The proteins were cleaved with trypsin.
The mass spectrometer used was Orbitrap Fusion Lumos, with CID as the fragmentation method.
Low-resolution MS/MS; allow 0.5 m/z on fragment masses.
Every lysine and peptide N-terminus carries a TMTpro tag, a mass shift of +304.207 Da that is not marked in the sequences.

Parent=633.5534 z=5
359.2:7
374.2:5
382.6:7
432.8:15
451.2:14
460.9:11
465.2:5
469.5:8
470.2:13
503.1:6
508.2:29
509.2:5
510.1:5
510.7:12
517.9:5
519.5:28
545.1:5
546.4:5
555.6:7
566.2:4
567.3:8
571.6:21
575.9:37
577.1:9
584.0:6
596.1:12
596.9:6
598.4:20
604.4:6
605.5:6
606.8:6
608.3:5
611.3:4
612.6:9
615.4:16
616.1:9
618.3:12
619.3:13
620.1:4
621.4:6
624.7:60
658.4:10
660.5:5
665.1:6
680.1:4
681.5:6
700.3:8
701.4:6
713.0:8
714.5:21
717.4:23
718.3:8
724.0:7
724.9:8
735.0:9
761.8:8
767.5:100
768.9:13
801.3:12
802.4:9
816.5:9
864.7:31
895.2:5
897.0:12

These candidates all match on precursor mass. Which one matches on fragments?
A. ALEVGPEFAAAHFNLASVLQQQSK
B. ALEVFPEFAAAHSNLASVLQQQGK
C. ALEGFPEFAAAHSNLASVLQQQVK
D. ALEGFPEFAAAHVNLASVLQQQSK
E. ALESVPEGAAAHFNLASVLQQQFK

Chosen: B (ALEVFPEFAAAHSNLASVLQQQGK). Matched b and y fragment ions: 6 for A, 14 for B, 3 for C, 4 for D and 3 for E.

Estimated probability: 0.99
Fragment assignments:
451.2	y1
508.2	y2
509.2	y2 isotope
618.3	b3
717.4	b4
718.3	b4 isotope
767.5	y19^3+